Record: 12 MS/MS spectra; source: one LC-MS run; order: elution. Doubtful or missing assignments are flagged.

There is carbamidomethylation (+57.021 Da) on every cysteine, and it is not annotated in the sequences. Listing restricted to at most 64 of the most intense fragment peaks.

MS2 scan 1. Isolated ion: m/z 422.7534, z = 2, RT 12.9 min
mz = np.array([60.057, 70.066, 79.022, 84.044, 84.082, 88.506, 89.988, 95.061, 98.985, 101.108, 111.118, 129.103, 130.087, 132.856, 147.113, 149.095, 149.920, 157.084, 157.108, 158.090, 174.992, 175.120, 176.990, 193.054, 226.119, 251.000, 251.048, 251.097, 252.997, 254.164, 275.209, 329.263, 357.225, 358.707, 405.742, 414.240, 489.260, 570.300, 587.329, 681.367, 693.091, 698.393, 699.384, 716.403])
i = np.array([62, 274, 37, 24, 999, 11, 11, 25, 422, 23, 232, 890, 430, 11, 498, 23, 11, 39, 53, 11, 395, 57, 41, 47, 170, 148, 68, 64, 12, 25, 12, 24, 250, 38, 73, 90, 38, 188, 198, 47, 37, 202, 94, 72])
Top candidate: not identified

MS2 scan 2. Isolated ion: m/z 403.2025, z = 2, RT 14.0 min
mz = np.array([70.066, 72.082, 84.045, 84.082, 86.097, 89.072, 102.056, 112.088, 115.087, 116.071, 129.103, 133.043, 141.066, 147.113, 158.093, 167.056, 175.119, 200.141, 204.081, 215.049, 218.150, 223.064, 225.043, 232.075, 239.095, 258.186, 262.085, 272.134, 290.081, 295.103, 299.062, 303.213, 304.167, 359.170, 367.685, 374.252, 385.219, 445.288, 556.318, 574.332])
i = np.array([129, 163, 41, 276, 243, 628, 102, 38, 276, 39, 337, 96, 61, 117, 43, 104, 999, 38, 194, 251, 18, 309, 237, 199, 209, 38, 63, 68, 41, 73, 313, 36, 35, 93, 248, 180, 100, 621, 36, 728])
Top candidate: ACEAAKR, 0.98
Assignments: 175.119 -> y1 +R, 303.213 -> y2 +K, 374.252 -> y3 +A, 445.288 -> y4 +A, 574.332 -> y5 +E, 367.685 -> y6++ +C, 232.075 -> b2 +AC, 158.093 -> y1-NH3, 556.318 -> y5-H2O, 359.170 -> y6-NH3++, 204.081 -> a2, 200.141 -> internal AK, 262.085 -> internal CE-CO, 290.081 -> internal CE, 84.045 -> imm(E-H2O), 84.082 -> imm(K-NH3), 102.056 -> imm(E), 112.088 -> imm(R-NH3), 133.043 -> imm(C(cam))

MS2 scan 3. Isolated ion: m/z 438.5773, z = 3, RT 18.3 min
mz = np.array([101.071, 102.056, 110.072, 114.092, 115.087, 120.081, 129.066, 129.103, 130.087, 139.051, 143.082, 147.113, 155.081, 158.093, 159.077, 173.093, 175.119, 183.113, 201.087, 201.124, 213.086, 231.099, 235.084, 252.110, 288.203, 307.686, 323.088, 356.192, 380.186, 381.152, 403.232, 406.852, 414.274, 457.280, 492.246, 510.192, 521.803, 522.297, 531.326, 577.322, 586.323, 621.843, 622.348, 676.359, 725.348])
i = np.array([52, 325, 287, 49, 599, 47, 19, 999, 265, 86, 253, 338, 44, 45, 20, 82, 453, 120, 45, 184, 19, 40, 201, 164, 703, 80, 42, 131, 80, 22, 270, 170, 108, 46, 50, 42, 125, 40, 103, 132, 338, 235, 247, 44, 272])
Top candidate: AAEETNRKPGLK, 0.99
Assignments: 147.113 -> y1 +K, 414.274 -> y4 +PGL, 457.280 -> y8++, 521.803 -> y9++ +E, 586.323 -> y10++ +E, 621.843 -> y11++ +A, 143.082 -> b2 +AA, 129.103 -> y1-H2O, 130.087 -> y1-NH3, 577.322 -> y10-H2O++, 115.087 -> a2, 102.056 -> imm(E), 622.348 -> y11++ 13C
Apparently also in the isolation window: NHEEEM[Oxidation]KDLR (3+), giving 175.119 -> y1, 252.110 -> b2, 288.203 -> y2, 381.152 -> b3, 403.232 -> y3, 510.192 -> b4, 531.326 -> y4

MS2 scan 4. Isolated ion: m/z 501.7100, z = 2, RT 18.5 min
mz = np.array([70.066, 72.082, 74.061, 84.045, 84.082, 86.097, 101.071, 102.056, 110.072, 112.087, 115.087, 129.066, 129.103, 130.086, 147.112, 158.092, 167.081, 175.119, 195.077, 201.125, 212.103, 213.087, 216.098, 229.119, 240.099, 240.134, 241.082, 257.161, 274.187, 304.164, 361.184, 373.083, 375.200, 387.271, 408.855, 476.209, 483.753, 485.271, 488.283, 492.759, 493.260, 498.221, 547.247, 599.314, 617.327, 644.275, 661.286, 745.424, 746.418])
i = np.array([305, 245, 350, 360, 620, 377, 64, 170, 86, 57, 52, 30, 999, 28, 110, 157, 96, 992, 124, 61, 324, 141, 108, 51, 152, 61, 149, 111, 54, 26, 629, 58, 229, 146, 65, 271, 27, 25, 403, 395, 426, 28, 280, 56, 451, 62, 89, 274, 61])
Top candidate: [Gln->pyro-Glu]-QETNADGER, 0.99
Assignments: 175.119 -> y1 +R, 304.164 -> y2 +E, 361.184 -> y3 +G, 476.209 -> y4 +D, 547.247 -> y5 +A, 661.286 -> y6 +N, 241.082 -> b2 +[Gln->pyro-Glu]-QE, 158.092 -> y1-NH3, 84.045 -> a1, 213.087 -> a2, 74.061 -> imm(T), 101.071 -> imm(Q), 102.056 -> imm(E), 112.087 -> imm(R-NH3)

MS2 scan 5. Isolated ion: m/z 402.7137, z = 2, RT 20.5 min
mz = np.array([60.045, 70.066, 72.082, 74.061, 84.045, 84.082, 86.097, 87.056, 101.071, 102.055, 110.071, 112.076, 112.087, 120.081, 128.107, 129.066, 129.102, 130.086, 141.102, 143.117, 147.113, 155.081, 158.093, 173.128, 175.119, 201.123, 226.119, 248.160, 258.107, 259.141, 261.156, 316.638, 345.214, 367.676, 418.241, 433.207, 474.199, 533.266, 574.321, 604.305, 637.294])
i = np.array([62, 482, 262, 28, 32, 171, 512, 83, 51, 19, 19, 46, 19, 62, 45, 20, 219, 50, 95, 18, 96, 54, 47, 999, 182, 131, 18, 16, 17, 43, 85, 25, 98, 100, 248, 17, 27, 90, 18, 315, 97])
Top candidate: SIADAATR, 0.75
Assignments: 175.119 -> y1 +R, 418.241 -> y4 +AAT, 533.266 -> y5 +D, 604.305 -> y6 +A, 201.123 -> b2 +SI, 158.093 -> y1-NH3, 259.141 -> y2-NH3, 60.045 -> a1, 173.128 -> a2, 258.107 -> internal ADA, 74.061 -> imm(T), 86.097 -> imm(L/I), 112.087 -> imm(R-NH3)

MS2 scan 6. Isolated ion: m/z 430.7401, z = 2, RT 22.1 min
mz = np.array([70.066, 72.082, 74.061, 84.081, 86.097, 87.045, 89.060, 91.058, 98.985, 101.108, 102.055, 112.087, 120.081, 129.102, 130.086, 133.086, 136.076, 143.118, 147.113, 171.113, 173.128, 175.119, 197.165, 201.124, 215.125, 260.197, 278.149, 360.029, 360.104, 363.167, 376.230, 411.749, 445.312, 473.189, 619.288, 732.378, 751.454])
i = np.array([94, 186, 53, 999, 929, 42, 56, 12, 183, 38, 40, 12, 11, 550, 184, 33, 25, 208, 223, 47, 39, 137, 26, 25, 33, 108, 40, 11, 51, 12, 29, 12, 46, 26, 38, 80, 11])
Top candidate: KLDDELK, 0.70
Assignments: 147.113 -> y1 +K, 260.197 -> y2 +L, 619.288 -> y5 +DDE, 732.378 -> y6 +L, 129.102 -> y1-H2O, 130.086 -> y1-NH3, 101.108 -> a1, 360.104 -> internal DDE, 473.189 -> internal LDDE, 84.081 -> imm(K-NH3), 86.097 -> imm(L/I), 102.055 -> imm(E)

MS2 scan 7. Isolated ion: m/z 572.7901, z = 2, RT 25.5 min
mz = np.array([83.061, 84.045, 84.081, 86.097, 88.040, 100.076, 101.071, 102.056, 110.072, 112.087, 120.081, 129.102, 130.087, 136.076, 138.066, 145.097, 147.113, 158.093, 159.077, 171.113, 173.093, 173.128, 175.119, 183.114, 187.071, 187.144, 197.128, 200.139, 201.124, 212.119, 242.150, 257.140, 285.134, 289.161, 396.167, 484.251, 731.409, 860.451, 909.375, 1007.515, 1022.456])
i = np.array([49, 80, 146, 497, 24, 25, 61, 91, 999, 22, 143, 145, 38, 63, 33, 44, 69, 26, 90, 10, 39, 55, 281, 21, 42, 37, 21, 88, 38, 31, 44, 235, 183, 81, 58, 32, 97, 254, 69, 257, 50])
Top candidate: HFESIQVER, 0.75
Assignments: 175.119 -> y1 +R, 731.409 -> y6, 860.451 -> y7 +E, 1007.515 -> y8 +F, 285.134 -> b2 +HF, 158.093 -> y1-NH3, 396.167 -> b3-H2O, 257.140 -> a2, 173.128 -> internal SI-CO, 183.114 -> internal SI-H2O, 201.124 -> internal SI, 242.150 -> internal IQ, 84.045 -> imm(E-H2O), 86.097 -> imm(L/I), 101.071 -> imm(Q), 102.056 -> imm(E), 110.072 -> imm(H), 112.087 -> imm(R-NH3), 120.081 -> imm(F)

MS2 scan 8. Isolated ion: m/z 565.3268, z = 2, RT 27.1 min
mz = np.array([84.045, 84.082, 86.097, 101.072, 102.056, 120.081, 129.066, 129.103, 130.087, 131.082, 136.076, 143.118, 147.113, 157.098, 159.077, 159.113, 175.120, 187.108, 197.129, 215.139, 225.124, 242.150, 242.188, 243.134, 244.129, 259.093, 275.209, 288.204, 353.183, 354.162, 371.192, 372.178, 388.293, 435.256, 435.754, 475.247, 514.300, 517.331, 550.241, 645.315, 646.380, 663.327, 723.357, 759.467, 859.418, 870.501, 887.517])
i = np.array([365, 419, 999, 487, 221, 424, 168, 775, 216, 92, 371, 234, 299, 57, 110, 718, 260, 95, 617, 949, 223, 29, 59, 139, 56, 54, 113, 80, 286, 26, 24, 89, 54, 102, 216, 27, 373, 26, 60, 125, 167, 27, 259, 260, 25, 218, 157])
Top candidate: EIQLEELKK, 0.98
Assignments: 147.113 -> y1 +K, 275.209 -> y2 +K, 388.293 -> y3 +L, 517.331 -> y4 +E, 646.380 -> y5 +E, 759.467 -> y6 +L, 887.517 -> y7 +Q, 243.134 -> b2 +EI, 371.192 -> b3 +Q, 129.103 -> y1-H2O, 130.087 -> y1-NH3, 870.501 -> y7-NH3, 435.256 -> y7-H2O++, 435.754 -> y7-NH3++, 225.124 -> b2-H2O, 353.183 -> b3-H2O, 354.162 -> b3-NH3, 102.056 -> a1, 215.139 -> a2, 242.150 -> internal IQ, 242.188 -> internal LK, 259.093 -> internal EE, 372.178 -> internal LEE, 84.045 -> imm(E-H2O), 84.082 -> imm(K-NH3), 86.097 -> imm(L/I), 101.072 -> imm(Q)

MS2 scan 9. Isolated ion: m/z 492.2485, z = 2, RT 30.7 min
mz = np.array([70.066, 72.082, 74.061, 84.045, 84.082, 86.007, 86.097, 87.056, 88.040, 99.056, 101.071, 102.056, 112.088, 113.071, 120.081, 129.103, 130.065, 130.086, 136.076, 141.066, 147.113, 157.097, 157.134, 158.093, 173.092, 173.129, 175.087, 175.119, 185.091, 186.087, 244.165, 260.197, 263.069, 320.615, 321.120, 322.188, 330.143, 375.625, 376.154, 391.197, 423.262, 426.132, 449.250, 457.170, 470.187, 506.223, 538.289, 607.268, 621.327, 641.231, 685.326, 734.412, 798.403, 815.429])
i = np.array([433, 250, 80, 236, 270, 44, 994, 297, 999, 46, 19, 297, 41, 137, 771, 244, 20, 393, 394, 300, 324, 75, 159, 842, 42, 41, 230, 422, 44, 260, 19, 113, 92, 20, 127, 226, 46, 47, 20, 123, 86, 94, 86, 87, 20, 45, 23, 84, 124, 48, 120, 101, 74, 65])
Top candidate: NALM[Oxidation]DYLK, 0.90
Assignments: 147.113 -> y1 +K, 260.197 -> y2 +L, 423.262 -> y3 +Y, 538.289 -> y4 +D, 685.326 -> y5 +M[Oxidation], 798.403 -> y6 +L, 186.087 -> b2 +NA, 129.103 -> y1-H2O, 130.086 -> y1-NH3, 621.327 -> y5-CH4SO, 734.412 -> y6-CH4SO, 391.197 -> y6-NH3++, 87.056 -> a1, 158.093 -> a2, 376.154 -> internal LM[Oxidation]D, 426.132 -> internal M[Oxidation]DY, 84.082 -> imm(K-NH3), 86.097 -> imm(L/I), 88.040 -> imm(D), 136.076 -> imm(Y)

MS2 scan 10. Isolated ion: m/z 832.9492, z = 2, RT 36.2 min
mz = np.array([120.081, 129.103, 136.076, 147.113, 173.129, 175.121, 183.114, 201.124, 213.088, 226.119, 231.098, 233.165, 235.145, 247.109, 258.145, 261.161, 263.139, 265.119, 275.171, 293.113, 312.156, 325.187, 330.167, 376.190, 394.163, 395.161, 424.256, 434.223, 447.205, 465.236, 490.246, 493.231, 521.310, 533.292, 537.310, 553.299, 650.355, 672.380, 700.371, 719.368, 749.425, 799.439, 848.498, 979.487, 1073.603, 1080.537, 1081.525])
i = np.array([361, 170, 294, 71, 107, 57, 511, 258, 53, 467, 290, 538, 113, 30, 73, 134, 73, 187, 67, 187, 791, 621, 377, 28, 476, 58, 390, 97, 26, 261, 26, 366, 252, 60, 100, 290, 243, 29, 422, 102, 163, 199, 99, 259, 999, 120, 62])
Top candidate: VTEYVPQVVEFVQK, 0.99
Assignments: 147.113 -> y1 +K, 275.171 -> y2 +Q, 521.310 -> y4 +FV, 650.355 -> y5 +E, 749.425 -> y6 +V, 848.498 -> y7 +V, 1073.603 -> y9 +PQ, 537.310 -> y9++, 201.124 -> b2 +VT, 330.167 -> b3 +E, 493.231 -> b4 +Y, 129.103 -> y1-H2O, 258.145 -> y2-NH3, 183.114 -> b2-H2O, 312.156 -> b3-H2O, 173.129 -> a2, 465.236 -> a4, 213.088 -> internal TE-H2O, 226.119 -> internal PQ, 231.098 -> internal TE, 235.145 -> internal YV-CO, 263.139 -> internal YV, 265.119 -> internal EY-CO, 293.113 -> internal EY, 325.187 -> internal VPQ, 376.190 -> internal VEF, 394.163 -> internal TEY, 424.256 -> internal VPQV, 553.299 -> internal PQVVE, 700.371 -> internal PQVVEF, 120.081 -> imm(F), 136.076 -> imm(Y)

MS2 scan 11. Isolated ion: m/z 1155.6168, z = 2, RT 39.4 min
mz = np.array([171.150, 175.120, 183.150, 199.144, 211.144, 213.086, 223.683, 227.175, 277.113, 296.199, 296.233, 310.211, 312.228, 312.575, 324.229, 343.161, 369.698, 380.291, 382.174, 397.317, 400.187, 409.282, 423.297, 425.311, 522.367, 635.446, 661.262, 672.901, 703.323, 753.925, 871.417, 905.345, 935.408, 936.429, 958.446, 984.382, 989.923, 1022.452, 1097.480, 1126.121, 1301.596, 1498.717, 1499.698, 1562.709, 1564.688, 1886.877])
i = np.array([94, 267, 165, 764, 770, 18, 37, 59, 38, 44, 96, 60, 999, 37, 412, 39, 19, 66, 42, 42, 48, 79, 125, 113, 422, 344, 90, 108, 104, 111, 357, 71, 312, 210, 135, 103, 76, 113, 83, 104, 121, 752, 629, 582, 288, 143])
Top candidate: VVLLPLIPTGGDLSPAADDTM[Oxidation]AK, 0.90
Assignments: 935.408 -> y9, 1022.452 -> y10 +S, 1562.709 -> y16, 199.144 -> b2 +VV, 312.228 -> b3 +L, 425.311 -> b4 +L, 522.367 -> b5 +P, 635.446 -> b6 +L, 703.323 -> y7-CH4SO, 871.417 -> y9-CH4SO, 958.446 -> y10-CH4SO, 171.150 -> a2, 397.317 -> a4, 324.229 -> internal LLP, 343.161 -> internal GGDL, 423.297 -> internal VLLP

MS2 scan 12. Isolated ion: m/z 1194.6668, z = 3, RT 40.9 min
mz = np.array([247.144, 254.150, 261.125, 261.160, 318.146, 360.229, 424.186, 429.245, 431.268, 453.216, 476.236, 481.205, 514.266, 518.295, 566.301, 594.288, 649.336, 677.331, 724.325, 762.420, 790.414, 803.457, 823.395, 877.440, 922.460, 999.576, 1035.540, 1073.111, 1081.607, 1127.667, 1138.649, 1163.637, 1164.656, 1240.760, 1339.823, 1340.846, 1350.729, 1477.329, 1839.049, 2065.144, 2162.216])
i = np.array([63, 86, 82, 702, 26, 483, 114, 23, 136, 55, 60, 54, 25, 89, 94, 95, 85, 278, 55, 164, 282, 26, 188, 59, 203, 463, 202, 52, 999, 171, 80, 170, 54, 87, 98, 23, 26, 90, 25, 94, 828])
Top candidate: LFVIASPVGPYYLPPEGQSGAVVIKPVTLLAEEK, 0.90
Assignments: 476.236 -> y4, 803.457 -> y7 +TLL, 999.576 -> y9 +PV, 1127.667 -> y10 +K, 1240.760 -> y11 +I, 1339.823 -> y12 +V, 1839.049 -> y18, 2065.144 -> y20 +PE, 2162.216 -> y21 +P, 1081.607 -> y21++, 261.160 -> b2 +LF, 360.229 -> b3 +V, 1073.111 -> y21-NH3++, 247.144 -> internal FV, 254.150 -> internal PVG, 261.125 -> internal PY, 318.146 -> internal GPY, 424.186 -> internal PYY, 431.268 -> internal FVIA, 514.266 -> internal PVGPY, 677.331 -> internal PVGPYY

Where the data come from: Species: Leishmania mexicana MHOM/GT/2001/U1103. Calcium shock and shearing, sucrose gradient centrifugation, 1% octylglucoside soluble/insoluble split; SDS-PAGE lanes cut into eight gel slices, TCEP/iodoacetamide, PNGase F deglycosylation, trypsin digestion, C18 desalting; Ultimate 3000 RSLCnano coupled to Q Exactive Orbitrap. Experimental condition: run type: fraction series; time: promastigote stage; material: deflagellated cell bodies; extract: detergent-soluble (1% octylglucoside supernatant); fraction: gel slice 3. Digestion protease: trypsin. The instrument was Q Exactive.